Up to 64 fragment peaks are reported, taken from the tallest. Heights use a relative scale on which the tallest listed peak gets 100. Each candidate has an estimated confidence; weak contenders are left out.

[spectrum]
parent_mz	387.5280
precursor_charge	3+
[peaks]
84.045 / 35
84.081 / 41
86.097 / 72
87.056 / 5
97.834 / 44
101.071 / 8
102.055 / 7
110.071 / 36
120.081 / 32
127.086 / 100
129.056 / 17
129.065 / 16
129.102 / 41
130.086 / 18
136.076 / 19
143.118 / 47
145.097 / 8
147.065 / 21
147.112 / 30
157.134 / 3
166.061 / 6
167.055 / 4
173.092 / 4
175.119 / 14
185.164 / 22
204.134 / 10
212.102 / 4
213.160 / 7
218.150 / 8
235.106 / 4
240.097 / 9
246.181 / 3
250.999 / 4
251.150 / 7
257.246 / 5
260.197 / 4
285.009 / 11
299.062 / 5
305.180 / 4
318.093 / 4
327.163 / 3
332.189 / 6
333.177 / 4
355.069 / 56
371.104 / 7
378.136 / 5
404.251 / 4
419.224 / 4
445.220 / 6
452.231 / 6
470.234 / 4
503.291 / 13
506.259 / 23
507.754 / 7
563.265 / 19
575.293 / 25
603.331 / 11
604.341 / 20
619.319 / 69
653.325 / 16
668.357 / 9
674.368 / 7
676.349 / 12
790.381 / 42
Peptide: EQIHFSSNAK (almost certain, 99%)
Elemental formula: C50H77N15O17
Theoretical neutral mass: 1159.5622 Da
Precursor mass error: -0.0 ppm
Cleavages seen: 8 of 9
From protein: Lipoprotein (SAMN05444388_108132, A0A1M5RFH9)
Taxon: Flavobacterium johnsoniae
Peak annotations:
immonium L/I 86.097
y7 790.381
immonium K-NH3 84.081
y1-H2O 129.102
immonium H 110.071
immonium E-H2O 84.045
immonium F 120.081
y1 147.112
y5 506.259
y1-NH3 130.086
y6 653.325
b2-H2O 240.097
y2 218.150
immonium Q 101.071
y9-NH3++ 507.754
a1 102.055
y8++ 452.231
y3 332.189
immonium N 87.056
y4 419.224
y6++ 327.163

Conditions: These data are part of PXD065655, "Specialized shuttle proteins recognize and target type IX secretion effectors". The sample material stems from Flavobacterium johnsoniae. The study asks which PorP/SprF-like shuttle proteins recognize Type B C-terminal domains (CTDs) of type IX secretion substrates in Flavobacterium johnsoniae. Strains producing sfGFP fused to various CTDs, or periplasmic sfGFP as a control, were cross-linked and anti-GFP pull-downs were analysed by label-free quantitative proteomics, with three biological replicates each injected three times. Cells cross-linked with DSSO, lysed in DDM, anti-GFP agarose pull-down, short SDS-PAGE stacking, in-gel trypsin digest; nanoLC C18 50 cm, Q Exactive Plus, data-dependent top-10 HCD, label-free quantification. Recorded for this sample: strain: CJ1827 (streptomycin-resistant derivative of ATCC 17061); material: cell lysate; medium: Casitone Yeast Extract (CYE); extract: anti-GFP co-immunoprecipitation after DSSO cross-linking. The proteins were cleaved with trypsin. Acquisition instrument: Q Exactive Plus. Fragment peaks have been charge-reduced to 1+ wherever their charge could be determined.